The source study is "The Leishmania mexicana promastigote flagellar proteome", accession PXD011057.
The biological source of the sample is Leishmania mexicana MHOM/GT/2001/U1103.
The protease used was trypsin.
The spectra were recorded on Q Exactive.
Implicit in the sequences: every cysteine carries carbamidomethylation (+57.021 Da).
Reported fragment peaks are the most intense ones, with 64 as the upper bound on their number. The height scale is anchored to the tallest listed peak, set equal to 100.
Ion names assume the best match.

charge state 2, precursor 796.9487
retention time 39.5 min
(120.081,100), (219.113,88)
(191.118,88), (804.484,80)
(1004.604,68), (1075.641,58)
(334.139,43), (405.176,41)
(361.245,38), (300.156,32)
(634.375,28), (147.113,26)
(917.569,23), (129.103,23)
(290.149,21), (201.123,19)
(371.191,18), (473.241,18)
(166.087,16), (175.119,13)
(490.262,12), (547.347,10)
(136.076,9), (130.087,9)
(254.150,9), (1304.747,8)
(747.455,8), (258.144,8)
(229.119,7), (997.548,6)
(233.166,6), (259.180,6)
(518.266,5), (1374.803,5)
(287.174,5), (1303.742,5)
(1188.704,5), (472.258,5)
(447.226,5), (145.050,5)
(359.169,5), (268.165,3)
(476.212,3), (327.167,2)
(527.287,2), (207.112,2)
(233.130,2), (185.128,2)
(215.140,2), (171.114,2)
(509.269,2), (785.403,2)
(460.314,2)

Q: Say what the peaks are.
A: Imm-F at 120.081, y1-H2O at 129.103, y1-NH3 at 130.087, y1 at 147.113, LG internal at 171.114, LA internal at 185.128, a2 at 191.118, SL internal at 201.123, TL internal at 215.140, b2 at 219.113, DL internal at 229.119, SLG internal at 258.144, b3 at 290.149, ADL internal at 300.156, FAD internal at 334.139, y3 at 361.245, ADLA internal at 371.191, b4 at 405.176, FADL internal at 447.226, y4 at 460.314, a5 at 490.262, b5 at 518.266, y5 at 547.347, y6 at 634.375, y7 at 747.455, y8 at 804.484, y9 at 917.569, y10 at 1004.604, y11 at 1075.641, y12 at 1188.704, y13 at 1303.742, y13 iso1 at 1304.747, y14 at 1374.803

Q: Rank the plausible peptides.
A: AFADLASLGLSSVTLK
Posterior probability: 0.99
Competing matches: none in contention

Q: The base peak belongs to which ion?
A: m/z 120.081 = Imm-F; the immonium ion of phenylalanine.

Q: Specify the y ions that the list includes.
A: y1, y3, y4, y5, y6, y7, y8, y9, y10, y11, y12, y13 and y14.

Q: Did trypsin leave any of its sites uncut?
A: No missed cleavages.

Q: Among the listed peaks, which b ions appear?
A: b2, b3, b4 and b5.